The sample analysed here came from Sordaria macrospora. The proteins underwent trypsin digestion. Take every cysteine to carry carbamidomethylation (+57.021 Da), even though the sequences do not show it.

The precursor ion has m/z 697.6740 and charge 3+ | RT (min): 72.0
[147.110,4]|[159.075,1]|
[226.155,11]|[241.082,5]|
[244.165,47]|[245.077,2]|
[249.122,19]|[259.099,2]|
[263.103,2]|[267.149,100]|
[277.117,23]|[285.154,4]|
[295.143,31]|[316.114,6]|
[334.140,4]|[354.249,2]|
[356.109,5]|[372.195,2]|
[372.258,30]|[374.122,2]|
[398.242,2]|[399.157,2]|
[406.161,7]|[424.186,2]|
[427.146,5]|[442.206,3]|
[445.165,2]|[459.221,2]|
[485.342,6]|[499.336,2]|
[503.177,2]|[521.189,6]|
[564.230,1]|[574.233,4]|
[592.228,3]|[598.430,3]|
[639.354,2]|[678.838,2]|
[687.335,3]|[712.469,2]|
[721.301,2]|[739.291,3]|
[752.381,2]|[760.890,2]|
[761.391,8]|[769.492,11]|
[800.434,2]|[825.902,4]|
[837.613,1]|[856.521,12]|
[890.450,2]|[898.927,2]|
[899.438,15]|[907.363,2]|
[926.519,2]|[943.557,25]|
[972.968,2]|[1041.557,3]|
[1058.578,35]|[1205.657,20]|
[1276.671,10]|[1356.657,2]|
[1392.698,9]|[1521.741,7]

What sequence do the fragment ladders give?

With m/z 697.6740 and charge 3+, the precursor has a neutral mass of 2090.000 Da.

y series read C-terminus first; origin at water plus a proton (19.018):
y1 147.110: +128.092 = K
y2 244.165: +97.055 = P
y3 372.258: +128.093 = K
y4 485.342: +113.084 = L/I
y5 598.430: +113.088 = L/I
y6 712.469: +114.039 = N
y7 769.492: +57.023 = G
y8 856.521: +87.029 = S
y9 943.557: +87.036 = S
y10 1058.578: +115.021 = D
y11 1205.657: +147.079 = F
What remains between the final y ion and the whole peptide (MH+)? 885.35 = a stretch that the mass alone does not identify

For the b series, read from the N-terminus and start from a proton (1.007):
b2 295.143: +294.136 = tentatively F + F
b3 442.206: +147.063 = F

b 442.206 plus y 1205.657 differs from the neutral mass plus two protons by 444.15 = a stretch that the mass alone does not identify

Together the steps give (294.136 Da)F(444.15 Da)FDSSGNLLKPK, with each open stretch written as its mass. L is written for L/I.

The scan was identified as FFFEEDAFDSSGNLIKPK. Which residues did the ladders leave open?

FF accounts for the 294.136 gap (calc. 294.137).
EEDA accounts for the 444.15 gap (calc. 444.149).
Total: 2090.000 Da calculated, 2090.000 Da from the precursor.

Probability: 99%
Marked peaks: y1 147.110 | y2-H2O 226.155 | y2 244.165 | int ED 245.077 | int FE-CO 249.122 | int FD 263.103 | a2 267.149 | int FE 277.117 | int GNL 285.154 | b2 295.143 | int EDA 316.114 | int DAF 334.140 | y3-H2O 354.249 | y3 372.258 | int FEE 406.161 | int FFE 424.186 | b3 442.206 | y4 485.342 | int FEED 521.189 | y5 598.430 | y6 712.469 | y14-NH3²⁺ 752.381 | y14²⁺ 760.890 | y7 769.492 | y8 856.521 | y16²⁺ 898.927 | y9-NH3 926.519 | y9 943.557 | b17²⁺ 972.968 | y10-NH3 1041.557 | y10 1058.578 | y11 1205.657 | y12 1276.671